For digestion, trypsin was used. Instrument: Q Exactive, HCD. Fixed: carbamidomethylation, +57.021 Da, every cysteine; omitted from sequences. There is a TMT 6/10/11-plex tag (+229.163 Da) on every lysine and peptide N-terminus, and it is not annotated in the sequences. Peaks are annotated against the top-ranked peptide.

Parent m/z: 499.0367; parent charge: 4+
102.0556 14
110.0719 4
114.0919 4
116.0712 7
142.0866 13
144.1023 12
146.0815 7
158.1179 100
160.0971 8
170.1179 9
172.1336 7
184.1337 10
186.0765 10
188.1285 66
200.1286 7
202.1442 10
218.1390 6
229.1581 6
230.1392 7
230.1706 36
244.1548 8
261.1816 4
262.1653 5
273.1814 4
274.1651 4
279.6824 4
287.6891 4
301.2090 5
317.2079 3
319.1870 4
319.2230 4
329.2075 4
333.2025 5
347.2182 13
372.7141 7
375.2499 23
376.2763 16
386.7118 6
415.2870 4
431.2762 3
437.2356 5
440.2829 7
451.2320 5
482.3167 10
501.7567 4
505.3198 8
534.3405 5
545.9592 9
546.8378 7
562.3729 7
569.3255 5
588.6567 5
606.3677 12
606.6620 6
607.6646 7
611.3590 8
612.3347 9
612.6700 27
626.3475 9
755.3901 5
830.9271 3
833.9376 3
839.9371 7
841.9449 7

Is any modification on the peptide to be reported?
Nope.

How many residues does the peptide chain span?
11 residues long.

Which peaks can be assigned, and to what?
376.28 = y1 +K; 505.32 = y2 +E; 606.37 = y3 +T; 482.32 = y4^2 +K; 546.84 = y5^2 +E; 611.36 = y6^2 +E; 301.21 = b1 +A; 229.16 = b2^2 +R; 386.71 = b5^2 +EGE; 451.23 = b6^2 +E; 244.15 = y2-H2O^2; 440.28 = b2-NH3; 569.33 = b3-NH3; 626.35 = b4-NH3; 755.39 = b5-NH3; 102.06 = Imm-E; 230.17 = whole tag

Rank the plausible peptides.
1. AREGEEEKTEK - confident

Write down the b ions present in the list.
b1, b2, b5 and b6.